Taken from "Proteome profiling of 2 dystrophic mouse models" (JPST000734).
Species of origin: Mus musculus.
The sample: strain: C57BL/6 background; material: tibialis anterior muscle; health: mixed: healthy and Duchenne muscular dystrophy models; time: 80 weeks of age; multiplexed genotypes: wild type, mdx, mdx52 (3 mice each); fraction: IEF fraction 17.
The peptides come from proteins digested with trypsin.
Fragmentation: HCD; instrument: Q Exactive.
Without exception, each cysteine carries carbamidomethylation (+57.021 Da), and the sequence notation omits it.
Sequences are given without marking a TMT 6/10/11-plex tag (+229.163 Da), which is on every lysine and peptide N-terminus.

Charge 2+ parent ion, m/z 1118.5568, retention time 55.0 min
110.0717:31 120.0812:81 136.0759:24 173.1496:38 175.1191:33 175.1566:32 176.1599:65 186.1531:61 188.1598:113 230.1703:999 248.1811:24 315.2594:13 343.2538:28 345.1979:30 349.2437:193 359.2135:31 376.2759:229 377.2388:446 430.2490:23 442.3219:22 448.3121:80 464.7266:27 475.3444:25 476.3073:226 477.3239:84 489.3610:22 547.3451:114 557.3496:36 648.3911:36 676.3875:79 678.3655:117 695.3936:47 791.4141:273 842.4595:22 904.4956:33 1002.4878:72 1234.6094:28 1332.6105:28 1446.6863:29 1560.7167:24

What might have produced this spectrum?
FVAEDLSQDCFW[Dioxidation]TK
ID confidence: 0.90

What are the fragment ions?
imm(F) at 120.0812, whole tag at 230.1703, a1 at 349.2437, y1 at 376.2759, b1 at 377.2388, a2 at 448.3121, b2 at 476.3073, y2 at 477.3239, b3 at 547.3451, a4 at 648.3911, b4 at 676.3875, y3-NH3 at 678.3655, y3 at 695.3936, b5 at 791.4141, y4 at 842.4595, b6 at 904.4956, y5 at 1002.4878, b9 at 1234.6094, y8 at 1332.6105, y10 at 1560.7167

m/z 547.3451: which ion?
The ion observed at m/z 547.3451 is b3. It represents the first 3 residues (FVA), charge 1+.

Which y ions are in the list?
y1, y2, y3, y4, y5, y8 and y10.